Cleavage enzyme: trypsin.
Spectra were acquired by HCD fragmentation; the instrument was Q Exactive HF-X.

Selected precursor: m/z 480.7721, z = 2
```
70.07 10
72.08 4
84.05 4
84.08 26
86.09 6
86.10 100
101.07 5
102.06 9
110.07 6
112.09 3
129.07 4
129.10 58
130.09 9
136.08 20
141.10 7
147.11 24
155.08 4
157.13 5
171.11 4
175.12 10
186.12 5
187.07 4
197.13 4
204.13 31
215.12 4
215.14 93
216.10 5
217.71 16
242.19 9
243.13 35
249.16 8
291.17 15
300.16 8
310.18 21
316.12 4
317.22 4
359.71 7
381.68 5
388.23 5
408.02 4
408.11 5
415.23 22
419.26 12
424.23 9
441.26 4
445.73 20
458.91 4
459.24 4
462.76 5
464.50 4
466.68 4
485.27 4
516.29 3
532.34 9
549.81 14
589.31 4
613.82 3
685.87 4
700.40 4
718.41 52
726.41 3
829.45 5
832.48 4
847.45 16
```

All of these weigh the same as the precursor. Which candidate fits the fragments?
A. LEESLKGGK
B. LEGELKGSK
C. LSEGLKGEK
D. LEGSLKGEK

B fits best. Count the b and y ions that match: 7 for A, 10 for B, 3 for C and 7 for D.

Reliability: 98%
Matched peaks: 147.11 [y1]; 291.17 [y3]; 419.26 [y4]; 532.34 [y5]; 718.41 [y7]; 359.71 [y7++]; 847.45 [y8]; 424.23 [y8++]; 243.13 [b2]; 300.16 [b3]; 129.10 [y1-H2O]; 130.09 [y1-NH3]; 700.40 [y7-H2O]; 829.45 [y8-H2O]; 415.23 [y8-H2O++]; 215.14 [a2]; 186.12 [internal-KG]; 187.07 [internal-EG]; 242.19 [internal-LK]; 316.12 [internal-EGE]; 84.05 [E-H2O immonium]; 84.08 [K-NH3 immonium]; 86.10 [L/I immonium]; 102.06 [E immonium]